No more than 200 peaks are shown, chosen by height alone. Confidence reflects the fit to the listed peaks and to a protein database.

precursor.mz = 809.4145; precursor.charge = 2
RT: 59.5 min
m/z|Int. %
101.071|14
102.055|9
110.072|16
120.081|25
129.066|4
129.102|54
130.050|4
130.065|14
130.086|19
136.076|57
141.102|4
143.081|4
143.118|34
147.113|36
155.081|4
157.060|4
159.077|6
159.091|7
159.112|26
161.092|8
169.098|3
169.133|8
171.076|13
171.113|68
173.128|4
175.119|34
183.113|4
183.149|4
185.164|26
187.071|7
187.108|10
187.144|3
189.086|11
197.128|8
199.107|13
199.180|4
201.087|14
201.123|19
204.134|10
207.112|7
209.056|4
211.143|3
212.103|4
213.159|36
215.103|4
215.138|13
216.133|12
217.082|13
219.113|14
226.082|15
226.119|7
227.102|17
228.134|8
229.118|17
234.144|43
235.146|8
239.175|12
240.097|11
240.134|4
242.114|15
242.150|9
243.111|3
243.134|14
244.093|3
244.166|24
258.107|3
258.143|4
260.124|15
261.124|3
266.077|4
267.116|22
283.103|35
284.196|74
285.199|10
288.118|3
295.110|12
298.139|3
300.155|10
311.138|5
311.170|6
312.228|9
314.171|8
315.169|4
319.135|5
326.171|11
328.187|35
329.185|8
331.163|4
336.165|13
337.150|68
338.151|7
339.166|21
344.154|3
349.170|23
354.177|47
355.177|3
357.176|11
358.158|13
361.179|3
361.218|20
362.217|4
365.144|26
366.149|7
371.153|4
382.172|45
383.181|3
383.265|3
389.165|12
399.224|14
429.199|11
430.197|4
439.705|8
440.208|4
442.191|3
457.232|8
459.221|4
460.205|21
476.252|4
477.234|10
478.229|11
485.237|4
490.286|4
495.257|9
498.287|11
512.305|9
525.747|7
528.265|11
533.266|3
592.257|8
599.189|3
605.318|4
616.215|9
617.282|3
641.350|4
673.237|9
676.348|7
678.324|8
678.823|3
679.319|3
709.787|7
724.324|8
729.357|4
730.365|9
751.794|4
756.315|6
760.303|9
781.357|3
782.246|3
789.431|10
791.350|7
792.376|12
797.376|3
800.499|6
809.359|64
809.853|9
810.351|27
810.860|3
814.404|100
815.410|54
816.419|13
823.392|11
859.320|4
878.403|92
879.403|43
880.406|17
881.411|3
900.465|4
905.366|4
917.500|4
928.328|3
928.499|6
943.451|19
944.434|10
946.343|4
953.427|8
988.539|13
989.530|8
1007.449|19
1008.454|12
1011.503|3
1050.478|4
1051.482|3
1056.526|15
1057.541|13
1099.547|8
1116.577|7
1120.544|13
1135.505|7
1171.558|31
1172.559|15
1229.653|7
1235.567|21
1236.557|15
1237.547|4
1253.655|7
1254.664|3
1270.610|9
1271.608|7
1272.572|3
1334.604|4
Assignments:
814.404: y8-CH4SO
878.403: y8
284.196: b3
171.113: b2
815.410: y8-CH4SO isotope
382.172: y7-H2O²⁺
879.403: y8 isotope
328.187: int. LVD
175.119: y1
143.118: a2
1171.558: y11-CH4SO
1235.567: y11
361.218: y3
1007.449: y9
943.451: y9-CH4SO
880.406: y8 2nd isotope
1172.559: y11-CH4SO isotope
1056.526: y10-CH4SO
1120.544: y10
816.419: y8-CH4SO 2nd isotope
358.158: int. DLE
1008.454: y9 isotope
498.287: b5
285.199: b3 isotope
102.055: immonium E
312.228: int. VLV
724.324: y6
457.232: int. VDLE
439.705: y8²⁺
459.221: y4-NH3
440.208: y8²⁺ isotope
476.252: y4
383.265: b4
881.411: y8 3rd isotope
781.357: y7
Best hit: AVLVDLEPGTM[Oxidation]DSVR
Match confidence: more likely than not

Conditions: Sample origin: Drosophila melanogaster. The proteins had been digested by trypsin. Setup: Q Exactive, HCD.